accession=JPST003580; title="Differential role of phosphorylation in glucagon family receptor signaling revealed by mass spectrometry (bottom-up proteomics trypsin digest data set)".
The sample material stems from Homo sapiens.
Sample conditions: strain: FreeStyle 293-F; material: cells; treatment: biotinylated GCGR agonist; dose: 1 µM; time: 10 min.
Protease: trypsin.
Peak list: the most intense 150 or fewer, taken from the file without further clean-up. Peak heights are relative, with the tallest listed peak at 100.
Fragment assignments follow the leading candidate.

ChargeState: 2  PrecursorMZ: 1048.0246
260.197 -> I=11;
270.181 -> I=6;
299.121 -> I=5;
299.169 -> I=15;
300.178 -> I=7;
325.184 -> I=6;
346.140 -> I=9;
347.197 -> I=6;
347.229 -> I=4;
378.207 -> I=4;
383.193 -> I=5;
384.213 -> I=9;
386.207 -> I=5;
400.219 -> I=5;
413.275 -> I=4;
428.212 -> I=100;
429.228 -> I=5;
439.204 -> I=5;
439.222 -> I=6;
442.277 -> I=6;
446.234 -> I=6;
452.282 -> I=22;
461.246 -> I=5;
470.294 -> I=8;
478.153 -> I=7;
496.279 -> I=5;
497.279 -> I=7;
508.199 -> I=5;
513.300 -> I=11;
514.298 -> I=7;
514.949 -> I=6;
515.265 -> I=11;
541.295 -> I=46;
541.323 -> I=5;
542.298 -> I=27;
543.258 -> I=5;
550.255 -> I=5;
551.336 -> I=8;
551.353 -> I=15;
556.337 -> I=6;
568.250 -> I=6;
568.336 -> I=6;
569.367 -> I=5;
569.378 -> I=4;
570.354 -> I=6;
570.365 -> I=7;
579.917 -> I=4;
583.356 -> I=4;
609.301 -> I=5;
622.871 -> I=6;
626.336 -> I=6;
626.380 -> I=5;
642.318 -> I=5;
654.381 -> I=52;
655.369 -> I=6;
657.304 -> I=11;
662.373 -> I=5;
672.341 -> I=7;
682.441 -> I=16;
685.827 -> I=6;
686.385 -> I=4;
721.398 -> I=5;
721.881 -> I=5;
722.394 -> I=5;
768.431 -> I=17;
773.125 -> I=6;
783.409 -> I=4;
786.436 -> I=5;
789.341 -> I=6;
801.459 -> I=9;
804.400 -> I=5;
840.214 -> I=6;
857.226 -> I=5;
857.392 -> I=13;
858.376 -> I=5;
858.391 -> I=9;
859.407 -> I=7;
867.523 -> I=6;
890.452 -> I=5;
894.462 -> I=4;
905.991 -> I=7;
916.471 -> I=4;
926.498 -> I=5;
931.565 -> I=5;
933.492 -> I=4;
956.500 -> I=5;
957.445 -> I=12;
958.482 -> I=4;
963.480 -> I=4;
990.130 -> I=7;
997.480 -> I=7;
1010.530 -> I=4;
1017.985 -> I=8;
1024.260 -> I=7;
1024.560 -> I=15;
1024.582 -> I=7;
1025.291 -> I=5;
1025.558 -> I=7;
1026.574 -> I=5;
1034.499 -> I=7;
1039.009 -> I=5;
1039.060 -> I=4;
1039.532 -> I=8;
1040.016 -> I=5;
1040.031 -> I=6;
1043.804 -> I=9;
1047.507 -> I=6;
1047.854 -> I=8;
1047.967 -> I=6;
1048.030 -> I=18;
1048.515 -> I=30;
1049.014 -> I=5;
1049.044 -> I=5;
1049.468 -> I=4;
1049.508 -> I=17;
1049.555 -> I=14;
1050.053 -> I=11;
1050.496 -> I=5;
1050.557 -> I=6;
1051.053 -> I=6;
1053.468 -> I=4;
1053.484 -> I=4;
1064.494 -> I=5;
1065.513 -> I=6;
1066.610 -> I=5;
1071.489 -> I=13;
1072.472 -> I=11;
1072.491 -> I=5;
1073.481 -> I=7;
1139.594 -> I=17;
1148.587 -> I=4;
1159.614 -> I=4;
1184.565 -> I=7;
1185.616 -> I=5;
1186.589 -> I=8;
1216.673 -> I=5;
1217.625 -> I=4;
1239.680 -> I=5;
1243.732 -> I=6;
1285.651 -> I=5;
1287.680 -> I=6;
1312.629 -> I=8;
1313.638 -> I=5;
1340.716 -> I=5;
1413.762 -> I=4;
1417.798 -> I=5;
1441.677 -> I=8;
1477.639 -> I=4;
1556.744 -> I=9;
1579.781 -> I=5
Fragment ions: 439.222 [y3], 568.250 [y4], 857.392 [y7], 1071.489 [y9], 1184.565 [y10], 1312.629 [y11], 1441.677 [y12], 299.169 [b2], 428.212 [b3], 541.295 [b4], 654.381 [b5], 783.409 [b6], 1024.560 [b8], 1139.594 [b9], 550.255 [y4-H2O], 1053.468 [y9-H2O], 894.462 [b7-NH3], 400.219 [a3], 513.300 [a4], 1039.009 [precursor-H2O++], 1039.532 [precursor-NH3++], 1048.030 [precursor++], 542.298 [b4 isotope], 858.391 [y7 isotope], 1025.558 [b8 isotope], 1040.031 [precursor-NH3++ isotope], 1072.491 [y9 isotope], 1313.638 [y11 isotope]
Proposed peptides:
- (cam)-IQEIIEQLDVTTSEYEK 0.75
Observed mass: 2094.035 Da